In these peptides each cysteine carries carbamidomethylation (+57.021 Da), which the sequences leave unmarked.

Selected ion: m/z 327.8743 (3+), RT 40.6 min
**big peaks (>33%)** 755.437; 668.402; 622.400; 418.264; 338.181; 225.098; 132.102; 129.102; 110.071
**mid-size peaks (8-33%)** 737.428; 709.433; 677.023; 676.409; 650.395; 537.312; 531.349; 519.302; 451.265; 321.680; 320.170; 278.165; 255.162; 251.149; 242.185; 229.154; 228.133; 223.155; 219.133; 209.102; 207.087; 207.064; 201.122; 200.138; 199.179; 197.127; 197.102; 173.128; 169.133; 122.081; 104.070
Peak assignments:
132.102 → y1 +L
219.133 → y2 +S
418.264 → y4 +KA
531.349 → y5 +I
668.402 → y6 +H
755.437 → y7 +S
451.265 → b4
201.122 → y2-H2O
650.395 → y6-H2O
737.428 → y7-H2O
199.179 → a2
197.102 → internal SH-CO
200.138 → internal KA
207.087 → internal SH-H2O
223.155 → internal HI-CO
225.098 → internal SH
242.185 → internal IK
251.149 → internal HI
320.170 → internal LSH-H2O
338.181 → internal LSH
110.071 → imm H
Leading candidate: ILSHIKASL (prob. 0.90); HLSLLKSAL (prob. 0.10)
Mods: none; Share of listed intensity explained: 68%; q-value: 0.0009; Protein: Vacuolar protein sorting-associated protein 51 homolog (VPS51, Q9UID3); Protein positions: 453-461; Precursor neutral mass: 980.601 Da; Stretches of unproven order: K6-A7

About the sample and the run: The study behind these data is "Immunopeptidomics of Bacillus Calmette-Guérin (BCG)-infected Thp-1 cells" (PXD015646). Recorded for this sample: organism: Homo sapiens infected with Mycobacterium bovis BCG; strain: THP-1; material: macrophage-like cells (PMA-differentiated); treatment: infection with BCG-GFP; extract: HLA class I-bound peptides (W6/32 immunoprecipitation); fraction: pooled odd HPLC fractions. The peptides under study were measured in the absence of a protease digestion step. Data acquired on Orbitrap Fusion Lumos.